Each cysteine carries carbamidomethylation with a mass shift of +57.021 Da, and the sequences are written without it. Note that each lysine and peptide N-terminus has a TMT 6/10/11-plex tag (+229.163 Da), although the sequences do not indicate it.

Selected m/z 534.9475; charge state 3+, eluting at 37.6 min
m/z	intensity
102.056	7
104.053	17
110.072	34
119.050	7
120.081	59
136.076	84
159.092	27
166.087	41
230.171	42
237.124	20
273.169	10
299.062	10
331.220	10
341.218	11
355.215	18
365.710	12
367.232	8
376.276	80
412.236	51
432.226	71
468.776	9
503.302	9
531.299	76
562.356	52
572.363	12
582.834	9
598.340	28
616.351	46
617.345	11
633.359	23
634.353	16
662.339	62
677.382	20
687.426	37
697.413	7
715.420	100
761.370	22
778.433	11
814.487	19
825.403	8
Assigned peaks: {"376.276": "y1", "562.356": "y2", "677.382": "y3", "778.433": "y4", "432.226": "b2", "531.299": "b3", "662.339": "b4", "825.403": "b5", "273.169": "y2-NH3^2", "503.302": "a3", "104.053": "Imm-M", "136.076": "Imm-Y", "159.092": "Imm-W", "230.171": "whole tag"}
Assignment: SDVMYTDWK
Match probability: 99%
Lower-ranked matches: none found
Matched intensity: 48%
Source protein: Alpha-1-acid glycoprotein 2 (ORM2, P19652)
Position in protein: 171-179
Organism: Homo sapiens
Precursor neutral mass: 1601.821 Da
Residues the ladder does not order: S1-D2

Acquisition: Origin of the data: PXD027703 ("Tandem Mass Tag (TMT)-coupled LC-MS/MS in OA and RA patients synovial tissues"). The sample was taken from Homo sapiens. Conditions of this sample: run type: fraction series; material: synovial tissue; mixed groups: rheumatoid arthritis pools and osteoarthritis pools; extract: high pH reversed-phase peptide fraction. Protease for the digest: trypsin. Mass spectrometer Q Exactive, fragmentation HCD.